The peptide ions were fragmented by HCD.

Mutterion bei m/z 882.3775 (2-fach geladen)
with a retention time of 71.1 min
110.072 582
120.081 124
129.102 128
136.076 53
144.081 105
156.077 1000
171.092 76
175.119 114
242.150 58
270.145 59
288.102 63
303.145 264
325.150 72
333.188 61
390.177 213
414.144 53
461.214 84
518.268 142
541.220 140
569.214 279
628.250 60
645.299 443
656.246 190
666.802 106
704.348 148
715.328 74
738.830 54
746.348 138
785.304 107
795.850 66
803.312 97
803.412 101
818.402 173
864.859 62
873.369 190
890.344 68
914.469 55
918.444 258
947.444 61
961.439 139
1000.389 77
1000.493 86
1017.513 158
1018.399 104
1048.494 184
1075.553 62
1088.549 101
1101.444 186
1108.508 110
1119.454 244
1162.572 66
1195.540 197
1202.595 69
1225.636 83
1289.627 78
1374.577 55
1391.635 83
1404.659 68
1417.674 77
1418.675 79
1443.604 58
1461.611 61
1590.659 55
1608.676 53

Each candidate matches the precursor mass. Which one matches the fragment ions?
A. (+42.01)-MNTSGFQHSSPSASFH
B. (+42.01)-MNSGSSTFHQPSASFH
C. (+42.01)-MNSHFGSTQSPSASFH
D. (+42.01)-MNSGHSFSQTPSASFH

Select D ((+42.01)-MNSGHSFSQTPSASFH). Compare the matched b and y ions: 12 for A, 13 for B, 14 for C and 22 for D.

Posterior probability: 0.99
Identified fragments: {"imm(H)": 110.072, "imm(F)": 120.081, "y1": 156.077, "b2": 288.102, "y2": 303.145, "y3": 390.177, "b4-H2O": 414.144, "y4": 461.214, "a5": 541.220, "b5": 569.214, "a6": 628.250, "y6": 645.299, "b6": 656.246, "y12 2+": 666.802, "y14 2+": 738.830, "y7": 746.348, "b7-H2O": 785.304, "y15 2+": 795.850, "b7": 803.312, "precursor-H2O 2+": 873.369, "b8": 890.344, "y9": 961.439, "b9-H2O": 1000.389, "b9": 1018.399, "b10-H2O": 1101.444, "y10": 1108.508, "b10": 1119.454, "y11": 1195.540, "b13": 1374.577, "b14-H2O": 1443.604, "b14": 1461.611, "b15-H2O": 1590.659, "b15": 1608.676}